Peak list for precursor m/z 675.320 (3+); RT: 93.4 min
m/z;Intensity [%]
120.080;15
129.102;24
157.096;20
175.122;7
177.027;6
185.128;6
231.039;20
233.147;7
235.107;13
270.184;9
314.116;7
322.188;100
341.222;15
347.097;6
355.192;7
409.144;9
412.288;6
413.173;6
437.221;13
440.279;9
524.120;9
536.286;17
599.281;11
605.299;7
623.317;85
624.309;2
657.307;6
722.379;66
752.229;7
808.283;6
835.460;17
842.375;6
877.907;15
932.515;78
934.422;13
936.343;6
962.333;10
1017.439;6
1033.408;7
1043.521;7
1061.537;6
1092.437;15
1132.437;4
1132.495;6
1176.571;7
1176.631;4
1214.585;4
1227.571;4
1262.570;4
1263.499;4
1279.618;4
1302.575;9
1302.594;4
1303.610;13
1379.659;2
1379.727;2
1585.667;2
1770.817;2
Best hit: GVLAVC[+305.0682]DEPLVSVDFR - moderate, 80%
Precursor neutral mass: 2022.938 Da
Ions assigned:
  322.188 y(2)+
  623.317 y(5)+
  932.515 y(8)+
  722.379 y(6)+
  129.102 a(2)+
  157.096 b(2)+
  835.460 y(7)+
  536.286 y(4)+
  120.080 immonium F
  341.222 b(4)+
  1092.437 b(8)+
  934.422 y(14)++
  437.221 y(3)+
  270.184 b(3)+
  1302.575 b(10)+
  440.279 b(5)+
  175.122 y(1)+
  605.299 y(5)-H2O+
  752.229 internal-VC[+305.0682]DE
  1176.571 y(10)+
  185.128 internal-LA
  842.375 y(12)++

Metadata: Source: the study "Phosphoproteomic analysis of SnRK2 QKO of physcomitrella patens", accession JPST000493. Sample conditions: organism: Physcomitrella patens. Protein cleavage by trypsin. The mass spectrometer was TripleTOF 5600.